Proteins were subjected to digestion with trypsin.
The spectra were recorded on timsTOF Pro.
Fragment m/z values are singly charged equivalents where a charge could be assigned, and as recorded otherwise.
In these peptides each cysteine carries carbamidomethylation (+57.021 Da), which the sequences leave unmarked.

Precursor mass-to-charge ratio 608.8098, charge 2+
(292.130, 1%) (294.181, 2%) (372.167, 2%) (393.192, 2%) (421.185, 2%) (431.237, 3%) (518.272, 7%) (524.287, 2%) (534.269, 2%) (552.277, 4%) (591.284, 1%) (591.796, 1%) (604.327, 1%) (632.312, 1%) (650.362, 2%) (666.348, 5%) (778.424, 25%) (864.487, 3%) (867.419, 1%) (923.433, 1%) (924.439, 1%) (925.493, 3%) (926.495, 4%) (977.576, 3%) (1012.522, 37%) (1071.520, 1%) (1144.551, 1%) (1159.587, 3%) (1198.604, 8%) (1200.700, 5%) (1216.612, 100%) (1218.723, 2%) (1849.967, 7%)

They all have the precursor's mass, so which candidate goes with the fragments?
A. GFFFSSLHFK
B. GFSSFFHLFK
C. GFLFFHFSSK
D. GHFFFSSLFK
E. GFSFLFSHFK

E fits best. Series b and y, matched ions: 5 for A, 6 for B, 2 for C, 3 for D and 10 for E.

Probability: 0.99
Peak annotations: 294.181 y2+, 431.237 y3+, 518.272 y4+, 778.424 y6+, 925.493 y7+, 1012.522 y8+, 1159.587 y9+, 292.130 b3+, 552.277 b5+, 923.433 b8+, 421.185 b4-H2O+, 534.269 b5-H2O+, 524.287 a5+, 1216.612 prec+, 372.167 int(FSH), 924.439 b8+ M+1